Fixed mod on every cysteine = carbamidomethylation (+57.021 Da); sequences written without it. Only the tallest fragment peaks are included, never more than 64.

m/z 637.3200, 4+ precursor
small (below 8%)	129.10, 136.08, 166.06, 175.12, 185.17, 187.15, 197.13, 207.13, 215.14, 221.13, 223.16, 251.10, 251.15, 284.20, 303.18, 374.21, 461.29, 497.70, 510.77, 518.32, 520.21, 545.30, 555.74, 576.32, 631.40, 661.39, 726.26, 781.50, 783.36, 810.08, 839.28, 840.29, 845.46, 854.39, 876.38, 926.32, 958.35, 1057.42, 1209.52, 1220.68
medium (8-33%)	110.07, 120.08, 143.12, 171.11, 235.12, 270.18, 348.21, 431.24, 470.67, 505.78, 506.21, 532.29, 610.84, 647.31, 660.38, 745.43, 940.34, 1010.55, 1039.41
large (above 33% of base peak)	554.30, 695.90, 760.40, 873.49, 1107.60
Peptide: CEEHQ(deam)LCVVAVLPHILDTGAAGR
Est. probability: 0.95
Could also be: none
Modified residues: deamidation on Q5; Monoisotopic mass: 2545.2417 Da; Error: +3.6 ppm; Explained intensity: 84%; Bonds covered: 15 of 22; Species: Homo sapiens; Measured neutral mass: 2545.251 Da
Assigned peaks:
| m/z | ion |
|---|---|
| 110.07 | imm. H |
| 143.12 | int VA-CO |
| 171.11 | int VA |
| 175.12 | y1+ |
| 207.13 | int PH-CO |
| 223.16 | int HI-CO |
| 235.12 | int PH |
| 251.15 | int HI |
| 270.18 | int VVA |
| 284.20 | int AVL |
| 303.18 | y3+ |
| 348.21 | int LPH |
| 374.21 | y4+ |
| 431.24 | y5+ |
| 461.29 | int LPHI |
| 470.67 | b7-H2O++ |
| 505.78 | y10++ |
| 520.21 | b8-H2O++ |
| 532.29 | y6+ |
| 545.30 | y11-H2O++ |
| 554.30 | y11++ |
| 576.32 | int PHILD |
| 610.84 | y12++ |
| 647.31 | y7+ |
| 660.38 | y13++ |
| 695.90 | y14++ |
| 745.43 | y15++ |
| 760.40 | y8+ |
| 873.49 | y9+ |
| 940.34 | b7-H2O+ |
| 958.35 | b7+ |
| 1010.55 | y10+ |
| 1039.41 | b8-H2O+ |
| 1057.42 | b8+ |
| 1107.60 | y11+ |
| 1209.52 | b10-H2O+ |
| 1220.68 | y12+ |

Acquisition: The sample was prepared from Homo sapiens. Fragmentation by HCD.